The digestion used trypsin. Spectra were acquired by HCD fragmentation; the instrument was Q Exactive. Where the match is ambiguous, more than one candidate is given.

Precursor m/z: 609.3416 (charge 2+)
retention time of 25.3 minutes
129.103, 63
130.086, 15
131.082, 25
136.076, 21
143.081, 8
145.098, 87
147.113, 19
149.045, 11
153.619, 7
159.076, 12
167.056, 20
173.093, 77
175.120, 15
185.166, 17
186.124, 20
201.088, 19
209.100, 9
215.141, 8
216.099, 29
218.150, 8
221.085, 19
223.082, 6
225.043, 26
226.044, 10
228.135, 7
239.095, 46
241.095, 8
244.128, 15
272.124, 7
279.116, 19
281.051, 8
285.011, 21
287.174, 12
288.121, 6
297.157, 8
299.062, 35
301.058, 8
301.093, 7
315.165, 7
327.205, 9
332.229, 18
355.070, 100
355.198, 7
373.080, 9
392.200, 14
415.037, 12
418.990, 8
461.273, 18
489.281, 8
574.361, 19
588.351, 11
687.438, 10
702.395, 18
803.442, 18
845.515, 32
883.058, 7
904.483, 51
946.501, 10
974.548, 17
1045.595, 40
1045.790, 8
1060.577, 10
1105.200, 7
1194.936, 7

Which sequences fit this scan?
TAAESAILEGKK 0.99

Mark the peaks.
- y(1)-H2O, 129.103
- y(1)-NH3, 130.086
- a(2), 145.098
- y(1), 147.113
- b(2), 173.093
- b(3), 244.128
- int(AAE), 272.124
- int(AES), 288.121
- int(EGK-H2O), 297.157
- int(EGK), 315.165
- y(3), 332.229
- y(4), 461.273
- y(5), 574.361
- y(6), 687.438
- y(8), 845.515
- y(9), 974.548
- y(10), 1045.595

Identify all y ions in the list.
y1, y3, y4, y5, y6, y8, y9 and y10.